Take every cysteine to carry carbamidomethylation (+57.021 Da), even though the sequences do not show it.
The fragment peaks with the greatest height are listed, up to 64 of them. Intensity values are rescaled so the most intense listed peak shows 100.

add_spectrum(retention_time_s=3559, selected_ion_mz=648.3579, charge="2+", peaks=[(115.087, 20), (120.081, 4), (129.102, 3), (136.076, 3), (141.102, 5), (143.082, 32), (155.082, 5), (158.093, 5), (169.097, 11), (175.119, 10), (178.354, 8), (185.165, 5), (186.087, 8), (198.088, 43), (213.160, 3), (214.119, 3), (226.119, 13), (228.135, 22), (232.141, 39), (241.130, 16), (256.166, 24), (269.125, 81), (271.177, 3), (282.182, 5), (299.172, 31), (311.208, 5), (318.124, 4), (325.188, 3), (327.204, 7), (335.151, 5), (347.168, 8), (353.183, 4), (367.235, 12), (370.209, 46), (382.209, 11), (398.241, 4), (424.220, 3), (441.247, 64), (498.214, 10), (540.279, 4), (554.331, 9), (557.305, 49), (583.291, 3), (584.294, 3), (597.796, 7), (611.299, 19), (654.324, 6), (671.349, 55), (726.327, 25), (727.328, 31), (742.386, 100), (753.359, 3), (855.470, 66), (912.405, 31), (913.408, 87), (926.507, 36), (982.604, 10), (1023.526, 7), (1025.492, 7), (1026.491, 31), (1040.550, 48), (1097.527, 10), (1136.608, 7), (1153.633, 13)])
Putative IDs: {"(+43.01)-VINALANPIDGR": "very likely, 85%"}
Theoretical neutral mass: 1294.6993 Da; Species: Arabidopsis thaliana; Measured neutral mass: 1294.701 Da; Order not shown by the fragments: P8-I9
Ions assigned:
115.087: a1
143.082: b1
158.093: y1-17
175.119: y1
186.087: NA internal
228.135: IN internal
232.141: y2
256.166: b2
299.172: INA internal
325.188: NPI internal
347.168: y3
353.183: b3-17
370.209: b3
424.220: b4-17
441.247: b4
540.279: y5-17
554.331: b5
557.305: y5
654.324: y6-17
671.349: y6
742.386: y7
855.470: y8
926.507: y9
1023.526: y10-17
1040.550: y10
1136.608: y11-17
1153.633: y11

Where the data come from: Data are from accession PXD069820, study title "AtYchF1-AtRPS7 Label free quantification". Source species: Arabidopsis thaliana. Experimental condition: material: whole seedlings; time: 11 days old. The digest was prepared with trypsin. MS instrument: Orbitrap Fusion Lumos | fragmentation: HCD.